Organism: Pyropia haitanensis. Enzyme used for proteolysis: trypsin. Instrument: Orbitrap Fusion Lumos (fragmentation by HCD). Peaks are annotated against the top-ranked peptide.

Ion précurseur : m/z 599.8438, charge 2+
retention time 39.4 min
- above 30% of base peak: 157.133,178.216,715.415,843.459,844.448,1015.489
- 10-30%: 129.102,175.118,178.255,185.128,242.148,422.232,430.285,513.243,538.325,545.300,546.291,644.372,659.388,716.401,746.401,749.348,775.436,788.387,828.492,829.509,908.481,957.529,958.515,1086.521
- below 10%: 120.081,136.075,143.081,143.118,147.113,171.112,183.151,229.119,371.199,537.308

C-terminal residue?
R, arginine.

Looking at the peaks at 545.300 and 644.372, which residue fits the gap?
Gap: 99.072 | Match: valine (V) | Residue mass: 99.068

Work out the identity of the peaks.
ion	m/z
y1	175.118
y4	430.285
y5	545.300
y6	644.372
y7	715.415
y8	828.492
y9	957.529
b2	143.081
b3	242.148
b4	371.199
b6-H2O	537.308

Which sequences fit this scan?
AAVELAVDVVGR
Estimated confidence: 99%

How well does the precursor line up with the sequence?
That is an error of +1.1 ppm, since the calculated m/z is 599.8431.